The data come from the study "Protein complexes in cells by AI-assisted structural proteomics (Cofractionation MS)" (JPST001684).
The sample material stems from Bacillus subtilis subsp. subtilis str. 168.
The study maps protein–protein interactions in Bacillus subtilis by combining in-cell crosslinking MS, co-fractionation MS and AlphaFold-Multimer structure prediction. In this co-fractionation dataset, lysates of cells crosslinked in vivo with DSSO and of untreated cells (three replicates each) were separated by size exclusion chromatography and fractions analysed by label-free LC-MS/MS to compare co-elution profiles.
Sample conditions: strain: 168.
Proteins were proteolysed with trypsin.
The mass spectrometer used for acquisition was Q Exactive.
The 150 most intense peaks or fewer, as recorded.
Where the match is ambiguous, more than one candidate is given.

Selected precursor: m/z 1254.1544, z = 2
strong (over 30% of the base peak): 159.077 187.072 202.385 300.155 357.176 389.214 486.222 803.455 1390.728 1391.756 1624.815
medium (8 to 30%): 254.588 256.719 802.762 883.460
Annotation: [(159.08, "a2"), (187.07, "b2"), (300.16, "b3"), (357.18, "b4"), (389.21, "y3"), (486.22, "b5"), (803.46, "y7"), (883.46, "b9"), (1390.73, "y14")]
Shortlist: {"DAIGEIGNISFGSSATALSTLLNQK": "90%"}
Chemical formula: C108H179N29O39
Mass error: +1.1 ppm
Share of listed intensity explained: 64%
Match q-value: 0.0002
Source protein: Flagellar motor switch phosphatase FliY (fliY, P24073)
Order not shown by the fragments: D1-A2, I6-I9, S10-F11, G12-L18, S19-L22, N23-K25